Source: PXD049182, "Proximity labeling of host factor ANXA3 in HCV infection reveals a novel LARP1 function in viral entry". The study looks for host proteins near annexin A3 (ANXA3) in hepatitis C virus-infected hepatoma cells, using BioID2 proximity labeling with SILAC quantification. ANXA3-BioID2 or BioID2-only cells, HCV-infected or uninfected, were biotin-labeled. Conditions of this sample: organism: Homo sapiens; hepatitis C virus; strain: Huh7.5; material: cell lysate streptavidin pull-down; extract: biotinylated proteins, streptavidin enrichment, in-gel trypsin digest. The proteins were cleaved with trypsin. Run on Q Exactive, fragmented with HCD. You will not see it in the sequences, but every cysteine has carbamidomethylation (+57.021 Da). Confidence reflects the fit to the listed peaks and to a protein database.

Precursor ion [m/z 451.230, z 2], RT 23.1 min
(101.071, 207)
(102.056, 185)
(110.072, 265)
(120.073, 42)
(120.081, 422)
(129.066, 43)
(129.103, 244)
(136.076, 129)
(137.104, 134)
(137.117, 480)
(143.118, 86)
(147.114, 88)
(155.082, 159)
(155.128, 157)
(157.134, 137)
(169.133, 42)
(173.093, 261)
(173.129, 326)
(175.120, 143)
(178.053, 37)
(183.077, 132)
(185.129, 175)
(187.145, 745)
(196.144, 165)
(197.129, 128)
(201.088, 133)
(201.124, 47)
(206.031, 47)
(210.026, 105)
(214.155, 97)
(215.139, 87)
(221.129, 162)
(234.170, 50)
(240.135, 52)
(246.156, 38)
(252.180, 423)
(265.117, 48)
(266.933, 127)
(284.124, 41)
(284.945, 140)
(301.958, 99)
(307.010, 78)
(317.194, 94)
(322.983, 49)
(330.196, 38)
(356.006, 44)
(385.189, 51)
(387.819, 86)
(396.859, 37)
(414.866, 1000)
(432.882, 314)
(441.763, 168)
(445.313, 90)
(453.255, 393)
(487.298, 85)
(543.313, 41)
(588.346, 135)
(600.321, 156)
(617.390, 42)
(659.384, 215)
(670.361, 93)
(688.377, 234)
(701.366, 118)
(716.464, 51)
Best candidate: EATFSNPK(+8.01)
Certainty: 99%
Modified residues: a heavy SILAC label on K8; Theoretical neutral mass: 900.4432 Da; Intensity explained: 29%; Backbone bonds with an ion: 5 of 7; Protein: Cold shock domain-containing protein E1 (CSDE1, O75534); Residues the ladder does not order: E1-A2, S5-N6
Interpreted peaks: 137.117 is y1-H2O, 252.180 is y2, 120.081 is immonium F, 453.255 is y4, 173.093 is a2, 102.056 is a1, 155.128 is y1, 600.321 is y5, 201.088 is b2, 183.077 is b2-H2O, 701.366 is y6, 234.170 is y2-H2O, 284.124 is b3-H2O